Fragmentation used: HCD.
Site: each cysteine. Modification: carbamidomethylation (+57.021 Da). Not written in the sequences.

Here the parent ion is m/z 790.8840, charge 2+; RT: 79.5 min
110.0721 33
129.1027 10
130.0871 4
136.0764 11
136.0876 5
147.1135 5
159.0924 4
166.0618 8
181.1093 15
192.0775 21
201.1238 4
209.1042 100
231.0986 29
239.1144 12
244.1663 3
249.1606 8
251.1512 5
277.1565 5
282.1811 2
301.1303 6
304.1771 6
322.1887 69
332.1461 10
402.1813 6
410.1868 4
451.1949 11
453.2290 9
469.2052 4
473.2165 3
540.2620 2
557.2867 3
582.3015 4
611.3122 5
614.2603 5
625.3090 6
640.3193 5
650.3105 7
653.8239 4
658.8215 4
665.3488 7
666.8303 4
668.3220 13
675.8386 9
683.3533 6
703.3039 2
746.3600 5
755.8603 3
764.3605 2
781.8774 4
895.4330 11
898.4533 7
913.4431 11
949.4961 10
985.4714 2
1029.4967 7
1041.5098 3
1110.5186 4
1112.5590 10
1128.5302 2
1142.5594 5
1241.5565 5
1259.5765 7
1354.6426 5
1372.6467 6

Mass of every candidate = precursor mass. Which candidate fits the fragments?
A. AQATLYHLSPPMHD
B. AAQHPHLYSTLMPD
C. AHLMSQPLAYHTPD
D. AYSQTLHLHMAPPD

C. Matched b and y fragment ions: 0 for A, 2 for B, 17 for C and 2 for D.

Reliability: firm, 99%
Fragment ions: 209.1042 [b2]; 322.1887 [b3]; 110.0721 [imm H]; 231.0986 [y2]; 181.1093 [a2]; 668.3220 [b6]; 239.1144 [internal-HT]; 136.0764 [imm Y]; 913.4431 [y8]; 895.4330 [y8-H2O]; 451.1949 [y4-H2O]; 1112.5590 [b10]; 949.4961 [b9]; 332.1461 [y3]; 453.2290 [b4]; 675.8386 [b12 2+]; 1259.5765 [y11]; 650.3105 [b6-H2O]; 402.1813 [internal-YHT]; 683.3533 [internal-PLAYHT]; 304.1771 [b3-H2O]; 625.3090 [b11 2+]; 301.1303 [internal-YH]; 251.1512 [internal-HL]; 1354.6426 [y12-H2O]; 1241.5565 [y11-H2O]; 746.3600 [y13-H2O 2+]; 614.2603 [y5-H2O]; 582.3015 [internal-PLAYH]; 781.8774 [prec-H2O 2+]; 666.8303 [b12-H2O 2+]; 1110.5186 [y10-H2O]; 469.2052 [y4]; 473.2165 [internal-AYHT]; 1041.5098 [y9]; 703.3039 [y6]; 540.2620 [b5]; 1128.5302 [y10]; 282.1811 [internal-PLA]